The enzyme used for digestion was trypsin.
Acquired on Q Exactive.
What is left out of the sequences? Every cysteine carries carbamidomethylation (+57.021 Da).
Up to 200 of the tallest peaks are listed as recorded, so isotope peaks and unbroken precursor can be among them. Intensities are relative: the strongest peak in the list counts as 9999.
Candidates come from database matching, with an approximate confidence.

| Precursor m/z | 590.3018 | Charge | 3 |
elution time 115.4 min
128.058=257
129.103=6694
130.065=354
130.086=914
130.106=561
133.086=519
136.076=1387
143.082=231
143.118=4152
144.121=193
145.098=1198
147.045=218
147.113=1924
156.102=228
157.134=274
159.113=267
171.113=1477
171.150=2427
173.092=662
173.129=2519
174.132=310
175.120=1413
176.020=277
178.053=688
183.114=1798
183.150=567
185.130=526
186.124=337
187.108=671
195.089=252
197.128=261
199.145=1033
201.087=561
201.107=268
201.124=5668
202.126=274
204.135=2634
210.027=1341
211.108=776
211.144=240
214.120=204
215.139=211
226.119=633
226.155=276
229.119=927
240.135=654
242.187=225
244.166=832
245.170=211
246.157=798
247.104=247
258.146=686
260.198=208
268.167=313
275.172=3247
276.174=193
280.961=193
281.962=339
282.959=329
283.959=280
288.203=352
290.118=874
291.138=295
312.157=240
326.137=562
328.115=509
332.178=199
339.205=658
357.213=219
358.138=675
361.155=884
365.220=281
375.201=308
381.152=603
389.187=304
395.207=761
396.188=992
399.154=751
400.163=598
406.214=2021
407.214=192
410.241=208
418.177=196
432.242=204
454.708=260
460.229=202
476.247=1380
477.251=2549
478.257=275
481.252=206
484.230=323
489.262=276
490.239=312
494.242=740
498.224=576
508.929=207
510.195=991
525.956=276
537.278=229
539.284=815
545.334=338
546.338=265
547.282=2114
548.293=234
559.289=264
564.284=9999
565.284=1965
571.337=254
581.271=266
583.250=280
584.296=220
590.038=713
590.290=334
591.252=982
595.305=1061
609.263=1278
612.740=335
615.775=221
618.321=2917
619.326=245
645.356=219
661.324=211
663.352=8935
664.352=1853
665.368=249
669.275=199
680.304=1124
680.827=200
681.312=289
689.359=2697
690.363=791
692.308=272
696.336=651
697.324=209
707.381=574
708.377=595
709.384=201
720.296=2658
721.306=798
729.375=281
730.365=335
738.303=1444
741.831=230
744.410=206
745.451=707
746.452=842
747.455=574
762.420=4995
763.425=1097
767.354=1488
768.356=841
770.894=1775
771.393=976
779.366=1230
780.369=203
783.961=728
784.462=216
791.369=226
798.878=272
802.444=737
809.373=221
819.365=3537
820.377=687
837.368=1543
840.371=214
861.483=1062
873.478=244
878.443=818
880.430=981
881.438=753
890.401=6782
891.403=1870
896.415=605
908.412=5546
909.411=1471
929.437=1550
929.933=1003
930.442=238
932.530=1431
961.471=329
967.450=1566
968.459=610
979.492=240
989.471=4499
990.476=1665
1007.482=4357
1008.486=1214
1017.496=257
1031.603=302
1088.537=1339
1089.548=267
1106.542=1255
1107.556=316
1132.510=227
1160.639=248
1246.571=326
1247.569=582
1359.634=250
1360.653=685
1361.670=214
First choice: EVDAGHEVAVVVSAMAGK - confident, 99%
Modified residues: none | Monoisotopic mass: 1767.8825 Da | Precursor error: +0.6 ppm | Explained intensity: 61% | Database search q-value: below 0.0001 | Order not fixed by the main ion series: E1-V2, D3-H6
Labelled peaks: 564.284 y6; 663.352 y7; 890.401 b9-H2O; 129.103 y1-H2O; 201.124 a2; 908.412 b9; 762.420 y8; 989.471 b10-H2O; 1007.482 b10; 143.118 int VA-CO; 819.365 b8-H2O; 275.172 y3; 720.296 b7-H2O; 204.135 y2; 477.251 y5; 171.150 int VV-CO; 406.214 y4; 565.284 y6+i; 147.113 y1; 891.403 b9-H2O+i; 664.352 y7+i; 770.894 y16²⁺; 990.476 b10-H2O+i; 837.368 b8; 171.113 int VA; 909.411 b9+i; 738.303 b7; 932.530 y10; 1088.537 b11-H2O; 609.263 b6; 1106.542 b11; 1008.486 b10+i; 763.425 y8+i; 861.483 y9; 199.145 int VV; 771.393 y16²⁺+i; 229.119 b2; 130.086 y1-NH3; 361.155 int SAMA; 290.118 int SAM; 721.306 b7-H2O+i; 211.108 b2-H2O; 258.146 y3-NH3; 187.108 y2-NH3; 381.152 int DAGH; 326.137 b3-H2O; 130.106 y1-H2O+i; 186.124 y2-H2O; 389.187 y4-NH3; 1031.603 y11; 478.257 y5+i; 202.126 a2+i; 1089.548 b11-H2O+i; 581.271 a6; 454.708 b9²⁺; 195.089 int GH; 1160.639 y12; 979.492 a10; 584.296 p-H2O³⁺; 357.213 int VVSA; 744.410 y8-H2O; 460.229 y5-NH3; 332.178 y7²⁺; 276.174 y3+i; 144.121 int VA-CO+i; 407.214 y4+i